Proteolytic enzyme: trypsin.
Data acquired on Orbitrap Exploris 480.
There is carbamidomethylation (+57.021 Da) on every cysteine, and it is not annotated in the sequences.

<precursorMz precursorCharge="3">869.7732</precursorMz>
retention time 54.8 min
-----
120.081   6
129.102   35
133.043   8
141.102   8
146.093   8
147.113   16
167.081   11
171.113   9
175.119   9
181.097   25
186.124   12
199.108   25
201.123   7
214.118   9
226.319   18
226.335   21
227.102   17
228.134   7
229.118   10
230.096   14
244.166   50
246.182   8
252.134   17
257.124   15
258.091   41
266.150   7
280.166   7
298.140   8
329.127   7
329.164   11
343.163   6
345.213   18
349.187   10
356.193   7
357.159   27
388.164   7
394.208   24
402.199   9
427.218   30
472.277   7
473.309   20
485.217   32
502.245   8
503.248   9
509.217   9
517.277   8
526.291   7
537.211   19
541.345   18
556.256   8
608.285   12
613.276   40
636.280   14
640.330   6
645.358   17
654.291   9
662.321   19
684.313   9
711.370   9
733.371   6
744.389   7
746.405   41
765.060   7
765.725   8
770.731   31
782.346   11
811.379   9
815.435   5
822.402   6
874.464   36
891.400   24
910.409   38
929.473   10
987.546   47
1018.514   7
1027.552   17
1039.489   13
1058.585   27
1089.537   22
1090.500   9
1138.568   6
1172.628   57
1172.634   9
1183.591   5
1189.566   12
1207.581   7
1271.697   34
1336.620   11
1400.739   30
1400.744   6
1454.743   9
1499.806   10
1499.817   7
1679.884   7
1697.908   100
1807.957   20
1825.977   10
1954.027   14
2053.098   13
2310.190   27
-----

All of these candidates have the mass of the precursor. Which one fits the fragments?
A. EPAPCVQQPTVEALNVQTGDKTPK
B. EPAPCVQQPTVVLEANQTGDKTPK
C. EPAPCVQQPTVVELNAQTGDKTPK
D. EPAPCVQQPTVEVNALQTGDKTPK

EPAPCVQQPTVEVNALQTGDKTPK, listed as D. b and y ion matches: 22 for A, 20 for B, 21 for C and 25 for D.

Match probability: 99%
Fragment ions: y16 = 1697.908, y11 = 1172.628, y2 = 244.166, y9 = 987.546, PC internal = 258.091, y7 = 746.405, PCVQQ internal = 613.276, b8 = 910.409, y8 = 874.464, y1-H2O = 129.102, y12 = 1271.697, PCVQ internal = 485.217, y21 3+ = 770.731, PTVE internal = 427.218, y13 = 1400.739, y10 = 1058.585, y21 = 2310.190, PCV internal = 357.159, a2 = 199.108, y17-H2O = 1807.957, y4 = 473.309, b5-H2O = 537.211, y3 = 345.213, y6 = 645.358, b2 = 227.102, y1 = 147.113, QQ internal = 257.124, y18 = 1954.027, PC-CO internal = 230.096, b6-H2O = 636.280, y19 = 2053.098, VN-CO internal = 186.124, b11-H2O = 1189.566, b12 = 1336.620, b7 = 782.346, y14 = 1499.806, y17 = 1825.977, VE internal = 229.118, VN internal = 214.118, b6 = 654.291, TGDK internal = 402.199, b10-H2O = 1090.500, imm. C(cam) = 133.043, b3 = 298.140, VQ internal = 228.134, TV internal = 201.123, y16-H2O = 1679.884, PAP internal = 266.150, b11 = 1207.581, APC internal = 329.127, CVQ internal = 388.164, PTVEV internal = 526.291, VQQ internal = 356.193, PTVEVN internal = 640.330, EVN internal = 343.163